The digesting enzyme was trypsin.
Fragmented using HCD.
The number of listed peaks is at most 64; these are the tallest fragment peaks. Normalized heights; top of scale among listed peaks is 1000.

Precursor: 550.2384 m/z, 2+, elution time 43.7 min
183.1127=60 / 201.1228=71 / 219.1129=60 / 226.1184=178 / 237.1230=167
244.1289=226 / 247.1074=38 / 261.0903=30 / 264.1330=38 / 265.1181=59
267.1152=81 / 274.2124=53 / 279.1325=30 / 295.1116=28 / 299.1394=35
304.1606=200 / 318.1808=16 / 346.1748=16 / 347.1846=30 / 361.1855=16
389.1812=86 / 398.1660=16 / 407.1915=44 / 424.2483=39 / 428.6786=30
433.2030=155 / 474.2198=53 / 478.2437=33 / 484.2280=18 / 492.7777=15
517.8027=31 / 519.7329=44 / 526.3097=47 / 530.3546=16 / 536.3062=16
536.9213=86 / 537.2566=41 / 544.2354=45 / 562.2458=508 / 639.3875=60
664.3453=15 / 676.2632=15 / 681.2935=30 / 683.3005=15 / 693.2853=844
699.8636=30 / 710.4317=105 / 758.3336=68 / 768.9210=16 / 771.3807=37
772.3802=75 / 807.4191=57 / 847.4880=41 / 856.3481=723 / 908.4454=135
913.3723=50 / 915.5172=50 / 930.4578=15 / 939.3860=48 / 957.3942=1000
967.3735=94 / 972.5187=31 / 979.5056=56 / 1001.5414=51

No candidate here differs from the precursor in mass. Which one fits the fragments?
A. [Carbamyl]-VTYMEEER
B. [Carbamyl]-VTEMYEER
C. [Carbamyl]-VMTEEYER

Answer: A
Matched fragment ions of the b and y series: 9 for A, 6 for B and 2 for C.

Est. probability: 99%
Matched peaks:
m/z 304.1606: y(2)
m/z 433.2030: y(3)
m/z 562.2458: y(4)
m/z 693.2853: y(5)
m/z 856.3481: y(6)
m/z 428.6786: y(6)²⁺
m/z 957.3942: y(7)
m/z 244.1289: b(2)
m/z 407.1915: b(3)
m/z 544.2354: y(4)-H2O
m/z 676.2632: y(5)-NH3
m/z 939.3860: y(7)-H2O
m/z 226.1184: b(2)-H2O
m/z 389.1812: b(3)-H2O
m/z 237.1230: int(TY-CO)
m/z 247.1074: int(TY-H2O)
m/z 261.0903: int(ME)
m/z 265.1181: int(TY)
m/z 267.1152: int(YM-CO)
m/z 295.1116: int(YM)